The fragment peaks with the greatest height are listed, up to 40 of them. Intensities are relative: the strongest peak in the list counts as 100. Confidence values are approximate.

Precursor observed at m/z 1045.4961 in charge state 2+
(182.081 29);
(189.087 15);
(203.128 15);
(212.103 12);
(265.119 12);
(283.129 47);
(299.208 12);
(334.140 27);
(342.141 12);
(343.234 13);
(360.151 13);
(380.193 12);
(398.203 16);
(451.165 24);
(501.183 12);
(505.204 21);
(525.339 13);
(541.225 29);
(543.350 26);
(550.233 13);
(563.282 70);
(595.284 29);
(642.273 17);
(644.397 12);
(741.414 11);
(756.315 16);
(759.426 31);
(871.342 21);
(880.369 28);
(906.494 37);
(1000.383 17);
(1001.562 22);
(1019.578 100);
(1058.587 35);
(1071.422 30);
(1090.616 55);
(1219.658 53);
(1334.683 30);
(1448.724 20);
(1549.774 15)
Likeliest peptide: KTISLTDFLAEDGGTGGGSTY
How sure: secure, 99%
Modifications: none
Calculated mass: 2088.9851 Da
Intensity explained: 66%
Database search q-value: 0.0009
Species: Homo sapiens
Identified fragments:
(182.081 29) <y1>;
(189.087 15) <internal-ST>;
(203.128 15) <unknown>;
(212.103 12) <unknown>;
(265.119 12) <y2-H2O>;
(283.129 47) <y2>;
(299.208 12) <unknown>;
(334.140 27) <unknown>;
(342.141 12) <unknown>;
(343.234 13) <b3>;
(360.151 13) <unknown>;
(380.193 12) <unknown>;
(398.203 16) <unknown>;
(451.165 24) <unknown>;
(501.183 12) <unknown>;
(505.204 21) <unknown>;
(525.339 13) <b5-H2O>;
(541.225 29) <y6>;
(543.350 26) <b5>;
(550.233 13) <unknown>;
(563.282 70) <unknown>;
(595.284 29) <unknown>;
(642.273 17) <y7>;
(644.397 12) <b6>;
(741.414 11) <b7-H2O>;
(756.315 16) <y9>;
(759.426 31) <b7>;
(871.342 21) <y10>;
(880.369 28) <unknown>;
(906.494 37) <b8>;
(1000.383 17) <y11>;
(1001.562 22) <b9-H2O>;
(1019.578 100) <b9>;
(1058.587 35) <unknown>;
(1071.422 30) <y12>;
(1090.616 55) <b10>;
(1219.658 53) <b11>;
(1334.683 30) <b12>;
(1448.724 20) <b14>;
(1549.774 15) <b15>

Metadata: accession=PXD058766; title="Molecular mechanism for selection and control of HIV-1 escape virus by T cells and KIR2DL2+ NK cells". The study's record names Homo sapiens and Human immunodeficiency virus 1. Conditions of this sample: strain: CD4.221-C*12:02; material: B lymphoblastoid cells; treatment: HIV-1 NL4-3 PolV472A infection; genotype: virus Pol V472A mutant; time: 3 days post infection; extract: HLA class I peptides (W6/32 immunoprecipitation); fraction: even fraction pool. No protease was added before measurement. Instrument: Q Exactive HF.